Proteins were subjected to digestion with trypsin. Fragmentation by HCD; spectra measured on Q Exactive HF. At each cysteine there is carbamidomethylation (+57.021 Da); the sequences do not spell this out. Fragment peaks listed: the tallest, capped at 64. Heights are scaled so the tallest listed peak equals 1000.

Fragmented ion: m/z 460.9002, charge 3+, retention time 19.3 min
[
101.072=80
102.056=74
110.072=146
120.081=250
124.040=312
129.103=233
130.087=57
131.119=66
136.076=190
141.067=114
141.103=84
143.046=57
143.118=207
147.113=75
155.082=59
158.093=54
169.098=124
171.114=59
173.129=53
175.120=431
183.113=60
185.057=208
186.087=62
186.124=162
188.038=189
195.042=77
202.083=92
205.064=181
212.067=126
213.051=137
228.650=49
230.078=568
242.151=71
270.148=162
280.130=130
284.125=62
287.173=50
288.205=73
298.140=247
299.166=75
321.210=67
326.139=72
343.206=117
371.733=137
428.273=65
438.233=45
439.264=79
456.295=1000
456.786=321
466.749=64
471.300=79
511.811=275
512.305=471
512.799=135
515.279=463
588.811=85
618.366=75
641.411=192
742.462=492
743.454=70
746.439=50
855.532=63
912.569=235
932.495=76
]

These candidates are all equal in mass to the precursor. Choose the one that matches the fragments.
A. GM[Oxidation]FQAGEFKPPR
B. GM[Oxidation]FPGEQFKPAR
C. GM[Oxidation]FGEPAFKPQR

B
Matches among the b and y ions: 4 for A, 11 for B and 5 for C.

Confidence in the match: 99%
Interpreted peaks: 175.120 y(1)+ +R, 343.206 y(3)+ +PA, 471.300 y(4)+ +K, 618.366 y(5)+ +F, 746.439 y(6)+ +Q, 438.233 y(7)++ +E, 932.495 y(8)+ +G, 466.749 y(8)++, 515.279 y(9)++ +P, 588.811 y(10)++ +F, 205.064 b(2)+ +GM[Oxidation], 158.093 y(1)-NH3+, 141.067 b(2)-CH4SO+, 101.072 Imm-Q, 102.056 Imm-E, 120.081 Imm-F